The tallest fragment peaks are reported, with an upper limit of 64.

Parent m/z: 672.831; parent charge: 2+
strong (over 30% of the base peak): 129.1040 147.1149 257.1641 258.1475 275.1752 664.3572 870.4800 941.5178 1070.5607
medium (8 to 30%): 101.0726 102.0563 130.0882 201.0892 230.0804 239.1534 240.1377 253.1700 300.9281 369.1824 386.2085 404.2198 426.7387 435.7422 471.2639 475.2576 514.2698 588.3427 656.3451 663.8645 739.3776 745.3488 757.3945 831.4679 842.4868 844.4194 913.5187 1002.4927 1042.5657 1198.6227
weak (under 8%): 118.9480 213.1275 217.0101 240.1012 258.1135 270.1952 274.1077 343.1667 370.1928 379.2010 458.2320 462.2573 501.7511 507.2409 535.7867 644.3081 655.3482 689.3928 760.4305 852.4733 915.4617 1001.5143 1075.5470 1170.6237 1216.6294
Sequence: DNISAVTHC[Carbamidomethyl]ATR (confidence 0.90)
PTMs: carbamidomethylation on C9
Formula: C53H89N19O20S
Monoisotopic mass: 1343.6252 Da
Backbone bonds with an ion: 7 of 11
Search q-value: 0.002
From protein: PTS system trehalose-specific EIIBC component (treP, A0AAW9K8C0)
Location: 19-30
Organism: Carnobacterium maltaromaticum
Order taken from the database: D1-N2, C9-R12
Annotated peaks: 230.0804 b2, 1002.4927 y9, 745.3488 y6, 844.4194 y7, 501.7511 y9²⁺, 915.4617 y8, 644.3081 y5, 458.2320 y8²⁺, 343.1667 b3, 507.2409 y4
Probably mixed in: LREDAATLAEQK, 2+, precursor 672.87. Ions: 147.1149 y1, 270.1952 b2, 275.1752 y2, 404.2198 y3, 475.2576 y4, 514.2698 b4, 588.3427 y5, 656.3451 b6, 689.3928 y6, 757.3945 b7, 760.4305 y7, 831.4679 y8, 870.4800 b8, 941.5178 b9, 1070.5607 b10, 1075.5470 y10, 1198.6227 b11

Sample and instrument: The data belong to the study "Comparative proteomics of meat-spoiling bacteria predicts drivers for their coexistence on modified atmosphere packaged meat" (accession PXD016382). Sample conditions: material: bacterial cells; medium: meat simulation medium; time: exponential growth phase. Proteolytic enzyme: trypsin. Acquisition: HCD on Q Exactive HF-X.